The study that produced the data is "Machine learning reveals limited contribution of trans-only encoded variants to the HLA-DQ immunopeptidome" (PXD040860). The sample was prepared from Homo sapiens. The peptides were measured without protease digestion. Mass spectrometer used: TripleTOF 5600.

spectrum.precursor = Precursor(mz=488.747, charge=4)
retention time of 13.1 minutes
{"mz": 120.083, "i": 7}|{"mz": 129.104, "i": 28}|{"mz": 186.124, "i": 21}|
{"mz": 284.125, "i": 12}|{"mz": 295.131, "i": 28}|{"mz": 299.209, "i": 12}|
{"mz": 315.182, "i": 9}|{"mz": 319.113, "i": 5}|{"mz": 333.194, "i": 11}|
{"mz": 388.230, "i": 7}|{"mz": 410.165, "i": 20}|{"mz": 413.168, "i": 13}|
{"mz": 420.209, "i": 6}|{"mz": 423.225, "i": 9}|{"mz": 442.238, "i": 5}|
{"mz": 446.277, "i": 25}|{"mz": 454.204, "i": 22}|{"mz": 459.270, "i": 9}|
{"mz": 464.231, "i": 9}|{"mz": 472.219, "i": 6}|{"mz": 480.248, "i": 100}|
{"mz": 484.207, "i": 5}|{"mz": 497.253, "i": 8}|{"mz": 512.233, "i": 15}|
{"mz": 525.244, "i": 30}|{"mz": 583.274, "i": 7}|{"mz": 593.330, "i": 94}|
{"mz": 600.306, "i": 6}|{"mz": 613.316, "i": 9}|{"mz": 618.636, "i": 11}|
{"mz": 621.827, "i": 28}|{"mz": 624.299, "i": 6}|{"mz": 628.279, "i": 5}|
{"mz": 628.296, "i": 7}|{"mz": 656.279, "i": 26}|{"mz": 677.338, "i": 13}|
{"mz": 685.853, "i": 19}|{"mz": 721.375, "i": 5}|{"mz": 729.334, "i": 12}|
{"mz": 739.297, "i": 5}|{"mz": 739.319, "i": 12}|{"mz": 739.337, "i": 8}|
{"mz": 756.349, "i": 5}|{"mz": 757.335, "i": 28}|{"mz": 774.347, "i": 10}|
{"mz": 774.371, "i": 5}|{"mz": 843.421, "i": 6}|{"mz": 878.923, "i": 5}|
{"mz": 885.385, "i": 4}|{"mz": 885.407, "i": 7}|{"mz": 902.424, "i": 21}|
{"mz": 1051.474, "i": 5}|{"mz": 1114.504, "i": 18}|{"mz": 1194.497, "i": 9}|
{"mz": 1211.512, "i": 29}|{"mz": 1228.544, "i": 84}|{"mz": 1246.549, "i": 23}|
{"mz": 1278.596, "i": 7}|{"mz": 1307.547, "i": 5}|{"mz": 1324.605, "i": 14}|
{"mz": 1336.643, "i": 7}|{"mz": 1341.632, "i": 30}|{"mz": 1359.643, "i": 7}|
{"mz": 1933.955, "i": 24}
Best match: EGERAMTKDNNLLGKFE
Certainty: highly likely
Calculated mass: 1950.9469 Da; Explained intensity: 55%; From protein: Heat shock cognate 71 kDa protein (HSPA8, P11142); Location: 444-460; Protein's organism: Homo sapiens; Neutral mass: 1950.959 Da; Stretches of unproven order: E1-R4, A5-N11, F16-E17
Matched peaks: y4 at 480.248, y5 at 593.330, b11-18 at 1228.544, b5-18 at 525.244, b12-18 at 1341.632, b7-18 at 757.335, y2 at 295.131, b6-18 at 656.279, LGKF internal at 446.277, b11 at 1246.549, b4-18 at 454.204, GK internal at 186.124, b10-18 at 1114.504, LGK internal at 299.209, GKF internal at 333.194, y3 at 423.225, b12 at 1359.643, Imm-F at 120.083, b4 at 472.219